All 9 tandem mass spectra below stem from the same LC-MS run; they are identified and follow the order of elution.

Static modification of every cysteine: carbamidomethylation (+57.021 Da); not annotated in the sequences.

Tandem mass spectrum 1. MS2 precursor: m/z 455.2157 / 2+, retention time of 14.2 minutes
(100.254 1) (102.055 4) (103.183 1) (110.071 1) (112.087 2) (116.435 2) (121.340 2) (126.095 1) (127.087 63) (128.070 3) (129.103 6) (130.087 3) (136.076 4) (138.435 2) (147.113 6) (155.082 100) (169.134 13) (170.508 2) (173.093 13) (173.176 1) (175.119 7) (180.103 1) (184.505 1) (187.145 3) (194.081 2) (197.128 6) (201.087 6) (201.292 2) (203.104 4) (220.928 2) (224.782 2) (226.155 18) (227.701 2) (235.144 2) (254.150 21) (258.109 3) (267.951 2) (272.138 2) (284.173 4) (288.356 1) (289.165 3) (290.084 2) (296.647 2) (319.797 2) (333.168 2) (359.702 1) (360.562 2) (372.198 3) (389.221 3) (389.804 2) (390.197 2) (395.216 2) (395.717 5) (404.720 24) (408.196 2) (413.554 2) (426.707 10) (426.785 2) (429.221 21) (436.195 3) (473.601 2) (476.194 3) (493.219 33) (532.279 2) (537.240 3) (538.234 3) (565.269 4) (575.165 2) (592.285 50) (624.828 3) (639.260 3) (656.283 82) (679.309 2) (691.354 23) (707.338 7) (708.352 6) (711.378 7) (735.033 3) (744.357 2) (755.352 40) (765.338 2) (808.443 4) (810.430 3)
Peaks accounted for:
175.12  y1 +R
289.17  y2 +N
436.20  y3 +M[+15.9949]
493.22  y4 +G
656.28  y5 +Y
755.35  y6 +V
426.71  y7++ +P
155.08  b2 +GP
254.15  b3 +V
272.14  y2-NH3
372.20  y3-CH4SO
429.22  y4-CH4SO
476.19  y4-NH3
592.29  y5-CH4SO
639.26  y5-NH3
691.35  y6-CH4SO
127.09  a2
226.16  a3
169.13  internal-PV-CO
197.13  internal-PV
112.09  immonium R-NH3
136.08  immonium Y
Peptide matches: {"GPVYGM[+15.9949]NR": 0.99}

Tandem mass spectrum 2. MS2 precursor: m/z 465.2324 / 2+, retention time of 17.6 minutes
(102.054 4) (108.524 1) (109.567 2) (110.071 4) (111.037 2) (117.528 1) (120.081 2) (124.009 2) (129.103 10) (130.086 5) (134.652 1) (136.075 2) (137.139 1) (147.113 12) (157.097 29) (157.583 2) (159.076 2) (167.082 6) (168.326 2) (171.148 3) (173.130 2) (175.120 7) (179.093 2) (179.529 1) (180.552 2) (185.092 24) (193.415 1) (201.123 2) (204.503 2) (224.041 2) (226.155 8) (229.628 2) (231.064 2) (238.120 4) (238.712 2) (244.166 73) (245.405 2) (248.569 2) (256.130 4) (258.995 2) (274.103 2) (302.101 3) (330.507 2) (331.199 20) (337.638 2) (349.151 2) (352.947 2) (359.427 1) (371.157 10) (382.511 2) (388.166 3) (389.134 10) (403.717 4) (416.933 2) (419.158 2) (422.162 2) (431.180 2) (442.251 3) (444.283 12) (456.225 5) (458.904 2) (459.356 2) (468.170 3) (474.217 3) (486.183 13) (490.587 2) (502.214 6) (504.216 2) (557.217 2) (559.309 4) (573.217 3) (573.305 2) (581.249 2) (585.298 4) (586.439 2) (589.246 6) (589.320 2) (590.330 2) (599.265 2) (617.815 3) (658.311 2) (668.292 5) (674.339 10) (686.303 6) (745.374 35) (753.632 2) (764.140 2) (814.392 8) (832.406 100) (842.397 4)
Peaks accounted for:
147.11  y1 +K
244.17  y2 +P
331.20  y3 +S
444.28  y4 +L
559.31  y5 +D
674.34  y6 +D
745.37  y7 +A
832.41  y8 +S
185.09  b2 +PS
256.13  b3 +A
371.16  b4 +D
486.18  b5 +D
599.27  b6 +L
686.30  b7 +S
129.10  y1-H2O
130.09  y1-NH3
226.16  y2-H2O
814.39  y8-H2O
167.08  b2-H2O
238.12  b3-H2O
468.17  b5-H2O
668.29  b7-H2O
157.10  a2
456.23  precursor-H2O++
159.08  internal-SA
173.13  internal-LS-CO
201.12  internal-LS
274.10  internal-SAD
302.10  internal-ADD
389.13  internal-SADD
431.18  internal-DDLS
Peptide matches: {"PSADDLSPK": 0.99}

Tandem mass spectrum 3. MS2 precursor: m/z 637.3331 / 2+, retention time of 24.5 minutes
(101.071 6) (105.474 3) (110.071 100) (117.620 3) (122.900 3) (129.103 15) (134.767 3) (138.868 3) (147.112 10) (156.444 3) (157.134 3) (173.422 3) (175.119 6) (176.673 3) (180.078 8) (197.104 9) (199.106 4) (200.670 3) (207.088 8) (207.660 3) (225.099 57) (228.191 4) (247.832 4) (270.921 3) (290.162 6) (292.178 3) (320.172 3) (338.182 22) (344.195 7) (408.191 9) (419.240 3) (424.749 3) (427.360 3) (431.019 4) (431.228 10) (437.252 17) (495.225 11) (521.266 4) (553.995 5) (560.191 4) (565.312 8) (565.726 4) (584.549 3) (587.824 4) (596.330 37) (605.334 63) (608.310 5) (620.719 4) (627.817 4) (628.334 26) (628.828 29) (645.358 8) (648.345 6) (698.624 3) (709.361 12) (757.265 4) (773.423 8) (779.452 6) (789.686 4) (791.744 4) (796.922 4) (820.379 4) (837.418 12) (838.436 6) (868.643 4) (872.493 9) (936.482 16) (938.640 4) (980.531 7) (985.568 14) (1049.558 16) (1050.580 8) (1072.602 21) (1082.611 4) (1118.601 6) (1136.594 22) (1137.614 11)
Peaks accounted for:
147.11  y1 +K
408.19  y4 +GGM[+15.9949]
495.23  y5 +S
608.31  y6 +L
709.36  y7 +T
837.42  y8 +Q
936.48  y9 +V
1049.56  y10 +L
1136.59  y11 +S
225.10  b2 +HS
338.18  b3 +L
437.25  b4 +V
565.31  b5 +Q
779.45  b7 +TL
980.53  b10 +SGG
129.10  y1-H2O
344.20  y4-CH4SO
431.23  y5-CH4SO
645.36  y7-CH4SO
820.38  y8-NH3
985.57  y10-CH4SO
1072.60  y11-CH4SO
1118.60  y11-H2O
207.09  b2-H2O
320.17  b3-H2O
419.24  b4-H2O
648.35  b6-H2O
197.10  a2
605.33  precursor-CH4SO++
628.33  precursor-H2O++
628.83  precursor-NH3++
101.07  immonium Q
110.07  immonium H
Peptide matches: {"HSLVQTLSGGM[+15.9949]K": 0.99}

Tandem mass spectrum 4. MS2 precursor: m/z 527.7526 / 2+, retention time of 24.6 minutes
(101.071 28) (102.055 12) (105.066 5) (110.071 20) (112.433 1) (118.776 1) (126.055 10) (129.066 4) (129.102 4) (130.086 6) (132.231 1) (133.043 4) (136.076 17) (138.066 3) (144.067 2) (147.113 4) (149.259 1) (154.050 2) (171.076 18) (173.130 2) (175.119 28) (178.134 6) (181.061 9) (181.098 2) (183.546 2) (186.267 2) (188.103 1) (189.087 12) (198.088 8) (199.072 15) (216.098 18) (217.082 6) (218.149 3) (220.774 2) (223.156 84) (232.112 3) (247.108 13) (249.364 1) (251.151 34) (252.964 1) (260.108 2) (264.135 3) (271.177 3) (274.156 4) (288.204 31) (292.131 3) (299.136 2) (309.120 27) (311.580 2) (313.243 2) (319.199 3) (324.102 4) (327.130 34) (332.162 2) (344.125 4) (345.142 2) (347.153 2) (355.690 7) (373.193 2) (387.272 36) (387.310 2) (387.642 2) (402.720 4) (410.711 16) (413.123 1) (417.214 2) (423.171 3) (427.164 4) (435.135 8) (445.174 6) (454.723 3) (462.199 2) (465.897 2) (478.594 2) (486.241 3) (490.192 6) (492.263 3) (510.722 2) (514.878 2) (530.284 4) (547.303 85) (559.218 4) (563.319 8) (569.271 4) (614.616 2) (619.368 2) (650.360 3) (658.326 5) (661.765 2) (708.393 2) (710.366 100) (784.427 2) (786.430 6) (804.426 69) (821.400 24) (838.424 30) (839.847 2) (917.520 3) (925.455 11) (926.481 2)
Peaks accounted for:
175.12  y1 +R
288.20  y2 +L
387.27  y3 +V
547.30  y4 +C
274.16  y4++
710.37  y5 +Y
355.69  y5++
838.42  y6 +Q
925.46  y7 +S
217.08  b2 +ES
345.14  b3 +Q
271.18  y2-NH3
821.40  y6-NH3
454.72  y7-NH3++
199.07  b2-H2O
327.13  b3-H2O
490.19  b4-H2O
102.06  a1
189.09  a2
188.10  internal-SQ-CO
198.09  internal-SQ-H2O
216.10  internal-SQ
232.11  internal-CV-CO
260.11  internal-CV
264.14  internal-QY-CO
292.13  internal-QY
324.10  internal-YC
373.19  internal-CVL
423.17  internal-YCV
101.07  immonium Q
133.04  immonium C(cam)
136.08  immonium Y
Peptide matches: {"ESQYCVLR": 0.99}

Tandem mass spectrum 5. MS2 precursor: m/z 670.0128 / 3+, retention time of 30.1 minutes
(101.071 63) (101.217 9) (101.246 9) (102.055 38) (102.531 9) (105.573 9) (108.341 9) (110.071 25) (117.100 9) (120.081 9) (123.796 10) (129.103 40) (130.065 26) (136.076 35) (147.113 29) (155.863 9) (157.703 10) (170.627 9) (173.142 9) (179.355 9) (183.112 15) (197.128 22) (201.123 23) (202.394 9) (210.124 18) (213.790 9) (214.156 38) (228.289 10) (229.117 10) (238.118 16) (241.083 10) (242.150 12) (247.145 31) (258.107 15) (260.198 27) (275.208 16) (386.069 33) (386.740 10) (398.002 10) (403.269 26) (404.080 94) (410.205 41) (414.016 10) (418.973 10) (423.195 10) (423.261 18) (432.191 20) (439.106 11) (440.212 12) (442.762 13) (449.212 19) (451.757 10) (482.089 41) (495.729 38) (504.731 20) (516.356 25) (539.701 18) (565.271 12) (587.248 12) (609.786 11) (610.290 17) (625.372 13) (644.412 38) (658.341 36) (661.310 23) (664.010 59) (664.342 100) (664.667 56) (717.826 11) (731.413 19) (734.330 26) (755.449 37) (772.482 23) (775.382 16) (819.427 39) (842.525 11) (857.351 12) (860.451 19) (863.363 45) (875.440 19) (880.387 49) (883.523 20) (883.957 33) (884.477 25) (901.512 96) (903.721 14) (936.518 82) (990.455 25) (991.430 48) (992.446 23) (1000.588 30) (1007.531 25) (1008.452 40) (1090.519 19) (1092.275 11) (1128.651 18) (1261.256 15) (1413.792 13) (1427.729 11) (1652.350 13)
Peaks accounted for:
147.11  y1 +K
275.21  y2 +K
403.27  y3 +Q
516.36  y4 +I
644.41  y5 +Q
772.48  y6 +Q
386.74  y6++
901.51  y7 +E
1000.59  y8 +V
1128.65  y9 +Q
819.43  y13++
883.96  y14++ +E
242.15  b2 +QL
565.27  b5 +EHG
880.39  b7 +WE
1008.45  b8 +Q
504.73  b8++
129.10  y1-H2O
755.45  y6-NH3
884.48  y7-NH3
875.44  y14-NH3++
734.33  b6-NH3
863.36  b7-NH3
432.19  b7-NH3++
990.46  b8-H2O
991.43  b8-NH3
495.73  b8-H2O++
609.79  b10-H2O++
101.07  a1
214.16  a2
664.01  precursor-H2O+++
664.34  precursor-NH3+++
201.12  internal-VE-CO
229.12  internal-VE
258.11  internal-EQ
102.06  immonium E
110.07  immonium H
Peptide matches: {"QLEHGWEQVEQQIQKK": 0.99}

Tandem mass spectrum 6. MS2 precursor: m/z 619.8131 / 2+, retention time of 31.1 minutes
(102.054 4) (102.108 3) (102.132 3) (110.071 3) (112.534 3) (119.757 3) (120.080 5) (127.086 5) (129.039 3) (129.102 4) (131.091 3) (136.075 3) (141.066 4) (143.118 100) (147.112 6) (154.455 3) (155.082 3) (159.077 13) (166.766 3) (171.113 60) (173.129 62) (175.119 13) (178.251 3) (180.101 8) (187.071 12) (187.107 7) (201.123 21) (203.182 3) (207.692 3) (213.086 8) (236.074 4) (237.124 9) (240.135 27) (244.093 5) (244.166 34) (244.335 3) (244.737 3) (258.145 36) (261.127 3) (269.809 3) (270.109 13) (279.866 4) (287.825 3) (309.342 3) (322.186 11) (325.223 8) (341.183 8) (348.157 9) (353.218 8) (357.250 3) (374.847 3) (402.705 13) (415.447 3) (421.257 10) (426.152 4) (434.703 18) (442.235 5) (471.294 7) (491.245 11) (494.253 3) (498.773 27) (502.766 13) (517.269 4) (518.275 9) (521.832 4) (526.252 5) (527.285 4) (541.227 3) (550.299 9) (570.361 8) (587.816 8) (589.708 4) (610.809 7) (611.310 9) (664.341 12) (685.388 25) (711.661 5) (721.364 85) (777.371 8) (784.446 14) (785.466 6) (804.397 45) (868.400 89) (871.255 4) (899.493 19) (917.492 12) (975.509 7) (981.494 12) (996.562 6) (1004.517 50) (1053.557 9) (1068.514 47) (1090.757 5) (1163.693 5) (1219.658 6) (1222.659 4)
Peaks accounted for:
175.12  y1 +R
322.19  y2 +F
421.26  y3 +V
550.30  y4 +E
664.34  y5 +N
721.36  y6 +G
868.40  y7 +M[+15.9949]
434.70  y7++
491.25  y8++ +I
1068.51  y9 +S
171.11  b2 +AV
258.15  b3 +S
804.40  y7-CH4SO
402.71  y7-CH4SO++
1004.52  y9-CH4SO
526.25  y9-NH3++
240.14  b3-H2O
353.22  b4-H2O
143.12  a2
587.82  precursor-CH4SO++
610.81  precursor-H2O++
173.13  internal-SI-CO
187.11  internal-VS
201.12  internal-SI
244.09  internal-NE
261.13  internal-IM[+15.9949]
348.16  internal-SIM[+15.9949]
102.05  immonium E
120.08  immonium F
611.31  precursor-H2O++ isotope
Peptide matches: {"AVSIM[+15.9949]GNEVFR": 0.99}

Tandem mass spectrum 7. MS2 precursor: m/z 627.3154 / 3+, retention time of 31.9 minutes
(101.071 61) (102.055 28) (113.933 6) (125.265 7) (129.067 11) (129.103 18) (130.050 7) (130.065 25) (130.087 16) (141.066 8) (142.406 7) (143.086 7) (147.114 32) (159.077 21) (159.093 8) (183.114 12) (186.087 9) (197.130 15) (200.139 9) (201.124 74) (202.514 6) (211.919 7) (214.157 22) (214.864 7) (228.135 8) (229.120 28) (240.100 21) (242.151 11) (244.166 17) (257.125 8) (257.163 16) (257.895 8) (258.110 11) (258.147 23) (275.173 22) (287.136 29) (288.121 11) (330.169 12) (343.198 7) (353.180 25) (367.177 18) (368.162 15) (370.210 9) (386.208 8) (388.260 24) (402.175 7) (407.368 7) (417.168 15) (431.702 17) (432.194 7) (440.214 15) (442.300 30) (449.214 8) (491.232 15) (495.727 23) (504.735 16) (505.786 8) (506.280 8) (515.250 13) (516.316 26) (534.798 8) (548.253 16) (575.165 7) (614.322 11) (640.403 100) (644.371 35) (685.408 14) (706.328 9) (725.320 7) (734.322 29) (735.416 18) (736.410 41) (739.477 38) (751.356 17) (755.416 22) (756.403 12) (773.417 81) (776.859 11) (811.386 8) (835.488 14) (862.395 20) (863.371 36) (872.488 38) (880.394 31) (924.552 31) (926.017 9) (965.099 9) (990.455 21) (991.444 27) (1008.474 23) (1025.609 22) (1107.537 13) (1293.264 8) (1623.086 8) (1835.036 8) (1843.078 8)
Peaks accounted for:
147.11  y1 +K
275.17  y2 +Q
388.26  y3 +I
516.32  y4 +Q
644.37  y5 +Q
773.42  y6 +E
872.49  y7 +V
242.15  b2 +QL
751.36  b6
880.39  b7 +E
504.74  b8++ +Q
1107.54  b9 +V
129.10  y1-H2O
130.09  y1-NH3
257.16  y2-H2O
258.15  y2-NH3
755.42  y6-H2O
756.40  y6-NH3
811.39  y13-NH3++
353.18  b3-H2O
491.23  b4-NH3
548.25  b5-NH3
734.32  b6-NH3
367.18  b6-H2O++
862.40  b7-H2O
863.37  b7-NH3
431.70  b7-H2O++
432.19  b7-NH3++
990.46  b8-H2O
991.44  b8-NH3
495.73  b8-H2O++
101.07  a1
214.16  a2
343.20  a3
200.14  internal-QV-CO
201.12  internal-VE-CO
228.14  internal-QV
229.12  internal-VE
240.10  internal-EQ-H2O
257.13  internal-QQ
258.11  internal-EQ
370.21  internal-QQI
102.06  immonium E
159.09  immonium W
Peptide matches: {"QLEHGWEQVEQQIQK": 0.99}

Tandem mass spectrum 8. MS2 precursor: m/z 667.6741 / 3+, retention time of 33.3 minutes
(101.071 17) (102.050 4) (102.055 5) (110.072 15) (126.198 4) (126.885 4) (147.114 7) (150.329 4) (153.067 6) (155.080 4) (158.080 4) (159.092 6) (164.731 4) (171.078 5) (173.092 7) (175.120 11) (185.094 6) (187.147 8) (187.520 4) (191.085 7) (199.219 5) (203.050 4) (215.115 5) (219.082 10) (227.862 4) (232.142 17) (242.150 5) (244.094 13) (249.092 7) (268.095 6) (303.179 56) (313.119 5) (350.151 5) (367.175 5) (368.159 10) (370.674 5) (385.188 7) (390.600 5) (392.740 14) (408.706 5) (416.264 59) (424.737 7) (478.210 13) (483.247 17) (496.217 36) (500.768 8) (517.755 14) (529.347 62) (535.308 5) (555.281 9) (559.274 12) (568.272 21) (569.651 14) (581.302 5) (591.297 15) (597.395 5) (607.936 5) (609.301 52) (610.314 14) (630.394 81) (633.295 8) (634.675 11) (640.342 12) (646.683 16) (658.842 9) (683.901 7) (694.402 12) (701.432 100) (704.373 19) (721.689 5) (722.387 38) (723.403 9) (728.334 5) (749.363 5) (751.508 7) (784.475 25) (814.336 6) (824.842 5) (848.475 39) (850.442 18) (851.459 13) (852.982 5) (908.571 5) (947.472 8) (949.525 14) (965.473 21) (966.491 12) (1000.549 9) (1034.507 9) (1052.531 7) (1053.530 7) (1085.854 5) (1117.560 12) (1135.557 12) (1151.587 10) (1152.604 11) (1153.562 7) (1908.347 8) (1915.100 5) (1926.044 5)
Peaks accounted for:
175.12  y1 +R
232.14  y2 +G
303.18  y3 +A
416.26  y4 +L
529.35  y5 +L
630.39  y6 +T
701.43  y7 +A
848.48  y8 +M[+15.9949]
424.74  y8++
949.53  y9 +T
1151.59  y11 +DS
368.16  b3 +ETH
496.22  b4 +Q
609.30  b5 +L
722.39  b6 +L
850.44  b7 +Q
965.47  b8 +D
483.25  b8++
1153.56  b10 +ST
215.12  y2-NH3
784.48  y8-CH4SO
392.74  y8-CH4SO++
350.15  b3-H2O
478.21  b4-H2O
591.30  b5-H2O
704.37  b6-H2O
947.47  b8-H2O
1034.51  b9-H2O
517.76  b9-H2O++
1135.56  b10-H2O
568.27  b10-H2O++
728.33  b13-NH3++
102.06  a1
173.09  internal-AT
191.09  internal-M[+15.9949]A-CO
219.08  internal-M[+15.9949]A
242.15  internal-QL
244.09  internal-QD
249.09  internal-TM[+15.9949]
367.18  internal-THQ
101.07  immonium Q
110.07  immonium H
Peptide matches: {"ETHQLLQDSTM[+15.9949]ATLLAGR": 0.99}

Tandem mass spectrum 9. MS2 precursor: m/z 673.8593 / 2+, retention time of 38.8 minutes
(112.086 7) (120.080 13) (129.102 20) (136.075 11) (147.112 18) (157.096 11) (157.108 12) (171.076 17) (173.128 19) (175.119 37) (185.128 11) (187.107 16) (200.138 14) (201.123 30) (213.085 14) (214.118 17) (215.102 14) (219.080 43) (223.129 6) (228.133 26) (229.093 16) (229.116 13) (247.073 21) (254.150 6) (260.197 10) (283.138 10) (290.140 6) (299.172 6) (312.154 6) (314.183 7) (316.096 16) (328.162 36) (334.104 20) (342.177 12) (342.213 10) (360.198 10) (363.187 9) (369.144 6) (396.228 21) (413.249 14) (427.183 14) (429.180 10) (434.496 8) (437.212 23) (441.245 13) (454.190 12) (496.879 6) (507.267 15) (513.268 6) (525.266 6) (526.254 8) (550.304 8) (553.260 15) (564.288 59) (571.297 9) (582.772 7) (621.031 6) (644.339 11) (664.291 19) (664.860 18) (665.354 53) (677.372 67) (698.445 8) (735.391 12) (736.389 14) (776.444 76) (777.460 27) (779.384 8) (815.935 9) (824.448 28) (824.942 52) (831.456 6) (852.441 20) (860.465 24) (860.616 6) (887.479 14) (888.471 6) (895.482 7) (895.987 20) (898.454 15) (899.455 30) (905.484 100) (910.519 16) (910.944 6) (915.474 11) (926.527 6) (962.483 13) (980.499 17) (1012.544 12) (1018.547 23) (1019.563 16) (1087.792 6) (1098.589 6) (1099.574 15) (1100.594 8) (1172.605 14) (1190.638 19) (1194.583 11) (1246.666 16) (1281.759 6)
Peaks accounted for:
175.12  y1 +R
360.20  y3 +NA
507.27  y4 +F
564.29  y5 +G
677.37  y6 +L
776.44  y7 +V
905.48  y8 +E
1246.67  y12
157.10  b2 +VG
214.12  b3 +G
328.16  b4 +N
441.25  b5 +I
157.11  y1-H2O
887.48  y8-H2O
1172.61  y11-NH3
553.26  b6-NH3
129.10  a2
413.25  a5
229.09  internal-GGN
342.18  internal-GGNI
112.09  immonium R-NH3
120.08  immonium F
Peptide matches: {"VGGNIEVLGFNAR as its M+1 isotope": 0.90}

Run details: Organism(s): Homo sapiens. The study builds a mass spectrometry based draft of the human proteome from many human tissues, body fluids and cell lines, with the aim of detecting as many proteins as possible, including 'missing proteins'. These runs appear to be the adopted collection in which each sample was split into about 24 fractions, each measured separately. The protease here was trypsin. Fragmentation = HCD.